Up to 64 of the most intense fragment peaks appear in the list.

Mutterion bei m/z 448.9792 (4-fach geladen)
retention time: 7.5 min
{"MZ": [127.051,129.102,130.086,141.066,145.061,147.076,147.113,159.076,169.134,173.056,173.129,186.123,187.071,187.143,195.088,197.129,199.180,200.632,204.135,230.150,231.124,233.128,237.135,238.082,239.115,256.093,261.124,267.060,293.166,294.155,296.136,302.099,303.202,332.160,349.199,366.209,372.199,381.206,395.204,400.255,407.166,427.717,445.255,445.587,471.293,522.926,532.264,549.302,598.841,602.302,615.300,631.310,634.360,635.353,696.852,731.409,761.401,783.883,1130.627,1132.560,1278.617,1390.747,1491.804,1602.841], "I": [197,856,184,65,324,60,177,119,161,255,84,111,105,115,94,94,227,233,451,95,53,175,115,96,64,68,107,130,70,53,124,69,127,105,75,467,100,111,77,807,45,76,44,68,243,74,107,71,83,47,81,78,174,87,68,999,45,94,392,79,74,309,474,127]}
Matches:
1. DGETGHVHTKPYAPVGK: firm, 99%
Modifications: none | Molecular formula: C79H121N23O25 | Calculated mass: 1791.8904 Da | Precursor error: -1.5 ppm | Bond coverage: 12 of 16 | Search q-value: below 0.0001 | Organism: Sordaria macrospora | Measured neutral mass: 1791.888 Da | Order taken from the database: D1-G2, V7-K10
Fragment assignments: 147.11 -> y(1), 204.14 -> y(2), 303.20 -> y(3), 400.26 -> y(4), 200.63 -> y(4) 2+, 471.29 -> y(5), 634.36 -> y(6), 731.41 -> y(7), 366.21 -> y(7) 2+, 598.84 -> y(11) 2+, 445.26 -> y(12) 3+, 1390.75 -> y(13), 1491.80 -> y(14), 173.06 -> b(2), 302.10 -> b(3), 129.10 -> y(1)-H2O, 130.09 -> y(1)-NH3, 186.12 -> y(2)-H2O, 1602.84 -> y(15)-H2O, 145.06 -> a(2), 141.07 -> internal-TG-H2O, 159.08 -> internal-TG, 169.13 -> internal-PV-CO, 187.07 -> internal-GE, 195.09 -> internal-GH, 197.13 -> internal-PV, 230.15 -> internal-TK, 233.13 -> internal-PY-CO, 237.14 -> internal-HV, 239.12 -> internal-HT, 261.12 -> internal-PY, 294.16 -> internal-GHV, 296.14 -> internal-TGH, 332.16 -> internal-PYA, 395.20 -> internal-TGHV, 445.59 -> y(12) 3+ isotope

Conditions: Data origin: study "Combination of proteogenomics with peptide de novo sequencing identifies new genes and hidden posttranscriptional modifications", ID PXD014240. Sample origin: Sordaria macrospora. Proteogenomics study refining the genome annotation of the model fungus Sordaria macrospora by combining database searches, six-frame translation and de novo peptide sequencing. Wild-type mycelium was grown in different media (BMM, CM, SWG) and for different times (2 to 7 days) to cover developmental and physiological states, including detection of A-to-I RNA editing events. Peptides were generated by digestion with trypsin.